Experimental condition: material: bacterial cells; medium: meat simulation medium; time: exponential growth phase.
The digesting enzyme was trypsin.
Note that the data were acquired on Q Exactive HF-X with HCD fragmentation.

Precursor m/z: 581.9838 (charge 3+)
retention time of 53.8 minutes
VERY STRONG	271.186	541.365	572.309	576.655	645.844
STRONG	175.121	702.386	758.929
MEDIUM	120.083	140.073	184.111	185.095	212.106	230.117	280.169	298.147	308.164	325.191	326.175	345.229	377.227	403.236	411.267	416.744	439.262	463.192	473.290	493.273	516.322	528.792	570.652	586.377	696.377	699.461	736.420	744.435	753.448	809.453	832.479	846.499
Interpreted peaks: 175.121 is y1 +R | 541.365 is y4 +PIR | 271.186 is y4^2 | 753.448 is y6 +PD | 377.227 is y6^2 | 230.117 is b2 +QT | 736.420 is y6-NH3 | 212.106 is b2-H2O | 325.191 is b3-H2O | 326.175 is b3-NH3 | 439.262 is b4-NH3 | 120.083 is immonium F
Best hit: QTLLFSAT(-18.01)M(+15.99)PDPIRR (confidence 0.20) or QTLLFS(-18.01)ATM(+15.99)PDPIRR (confidence 0.15)
The doubt is over which residue is modified.
Measured neutral mass: 1742.930 Da